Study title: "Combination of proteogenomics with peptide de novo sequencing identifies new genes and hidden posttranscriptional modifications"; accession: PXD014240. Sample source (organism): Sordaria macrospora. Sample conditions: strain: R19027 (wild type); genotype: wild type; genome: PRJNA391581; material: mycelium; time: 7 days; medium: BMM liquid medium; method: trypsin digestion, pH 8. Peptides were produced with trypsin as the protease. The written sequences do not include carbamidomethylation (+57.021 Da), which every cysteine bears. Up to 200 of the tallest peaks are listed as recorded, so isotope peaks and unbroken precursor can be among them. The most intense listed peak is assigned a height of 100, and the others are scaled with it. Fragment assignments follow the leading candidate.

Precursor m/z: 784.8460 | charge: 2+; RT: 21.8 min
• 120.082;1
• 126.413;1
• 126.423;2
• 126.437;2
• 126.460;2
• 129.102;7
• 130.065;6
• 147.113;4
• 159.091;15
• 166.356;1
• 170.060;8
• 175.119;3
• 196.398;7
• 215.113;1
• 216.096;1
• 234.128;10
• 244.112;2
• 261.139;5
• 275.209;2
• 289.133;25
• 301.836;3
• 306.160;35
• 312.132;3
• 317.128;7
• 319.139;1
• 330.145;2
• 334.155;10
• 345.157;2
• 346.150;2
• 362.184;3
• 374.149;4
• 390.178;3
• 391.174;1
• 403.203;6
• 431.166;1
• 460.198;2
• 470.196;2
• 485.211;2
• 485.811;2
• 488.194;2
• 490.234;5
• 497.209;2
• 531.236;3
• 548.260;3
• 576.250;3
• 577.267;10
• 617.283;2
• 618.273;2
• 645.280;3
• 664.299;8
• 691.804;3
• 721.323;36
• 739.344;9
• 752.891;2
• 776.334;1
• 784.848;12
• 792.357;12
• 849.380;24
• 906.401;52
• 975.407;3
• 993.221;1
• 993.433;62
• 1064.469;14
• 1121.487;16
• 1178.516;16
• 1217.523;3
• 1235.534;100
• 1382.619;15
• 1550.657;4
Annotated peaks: 175.119 [y1 +R], 403.203 [y5], 490.234 [y6 +S], 577.267 [y7 +S], 664.299 [y8 +S], 721.323 [y9 +G], 792.357 [y10 +A], 849.380 [y11 +G], 906.401 [y12 +G], 993.433 [y13 +S], 1064.469 [y14 +A], 1121.487 [y15 +G], 1178.516 [y16 +G], 1235.534 [y17 +G], 618.273 [y17++], 691.804 [y18++ +F], 334.155 [b2 +WF], 391.174 [b3 +G], 576.250 [b6 +GGA], 215.113 [y2-NH3], 1217.523 [y17-H2O], 645.280 [b7-H2O], 306.160 [a2], 548.260 [a6], 776.334 [p-NH3++], 784.848 [p++], 216.096 [internal-GAS], 319.139 [internal-FGGG], 120.082 [imm F], 159.091 [imm W]
Candidates, best first:
#1 WFGGGASGGAGSSSGGGGR (confidence 99%)
Chemical formula: C64H93N23O24
Precursor mass error: +0.7 ppm
Backbone bonds with an ion: 15 of 18
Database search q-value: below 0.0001
Residues the ladder does not order: none